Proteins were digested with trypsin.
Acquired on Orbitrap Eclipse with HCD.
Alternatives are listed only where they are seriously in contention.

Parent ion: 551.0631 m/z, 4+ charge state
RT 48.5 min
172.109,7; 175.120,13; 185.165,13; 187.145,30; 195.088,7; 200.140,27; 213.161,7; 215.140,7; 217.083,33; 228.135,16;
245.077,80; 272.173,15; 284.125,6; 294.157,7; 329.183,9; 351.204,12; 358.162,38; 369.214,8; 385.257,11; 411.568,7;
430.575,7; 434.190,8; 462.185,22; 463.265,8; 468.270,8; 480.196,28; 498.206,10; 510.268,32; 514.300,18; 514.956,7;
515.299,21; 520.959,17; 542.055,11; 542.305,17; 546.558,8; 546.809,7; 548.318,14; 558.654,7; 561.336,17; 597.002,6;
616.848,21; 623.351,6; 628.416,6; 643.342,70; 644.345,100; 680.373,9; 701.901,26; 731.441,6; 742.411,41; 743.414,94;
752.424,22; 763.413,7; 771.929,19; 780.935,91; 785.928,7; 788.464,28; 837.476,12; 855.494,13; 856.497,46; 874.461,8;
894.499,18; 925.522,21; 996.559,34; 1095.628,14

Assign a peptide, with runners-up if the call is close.
QATINIGTIGHVAHGK[+42.0106]STVVR
Confidence: confident

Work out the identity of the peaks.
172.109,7 a2; 175.120,13 y1; 185.165,13 ?; 187.145,30 internal TI-CO; 195.088,7 internal GH; 200.140,27 internal IN-CO; 213.161,7 ?; 215.140,7 internal TI; 217.083,33 ?; 228.135,16 internal IN;
245.077,80 ?; 272.173,15 ?; 284.125,6 b3-NH3; 294.157,7 internal GHV; 329.183,9 internal TIN; 351.204,12 ?; 358.162,38 ?; 369.214,8 ?; 385.257,11 ?; 411.568,7 y11^3+;
430.575,7 y12^3+; 434.190,8 ?; 462.185,22 ?; 463.265,8 y8^2+; 468.270,8 y13^3+; 480.196,28 ?; 498.206,10 ?; 510.268,32 b5-H2O; 514.300,18 ?; 514.956,7 ?;
515.299,21 ?; 520.959,17 y15^3+; 542.055,11 ?; 542.305,17 ?; 546.558,8 precursor-H2O^4+; 546.809,7 precursor-NH3^4+; 548.318,14 y10^2+; 558.654,7 y16^3+; 561.336,17 y5; 597.002,6 ?;
616.848,21 y11^2+; 623.351,6 b6-H2O; 628.416,6 ?; 643.342,70 ?; 644.345,100 ?; 680.373,9 b7-H2O; 701.901,26 y13^2+; 731.441,6 y6; 742.411,41 ?; 743.414,94 y14-H2O^2+;
752.424,22 y14^2+; 763.413,7 ?; 771.929,19 y15-H2O^2+; 780.935,91 y15^2+; 785.928,7 ?; 788.464,28 y7; 837.476,12 y16^2+; 855.494,13 ?; 856.497,46 ?; 874.461,8 ?;
894.499,18 y17^2+; 925.522,21 y8; 996.559,34 y9; 1095.628,14 y10
Probable co-eluting peptide: DELVEELPR/2 at m/z 550.29, with b2 = 245.077, y2 = 272.173, b3 = 358.162, y3 = 385.257, y4 = 514.300, y5 = 643.342, y6 = 742.411, y7 = 855.494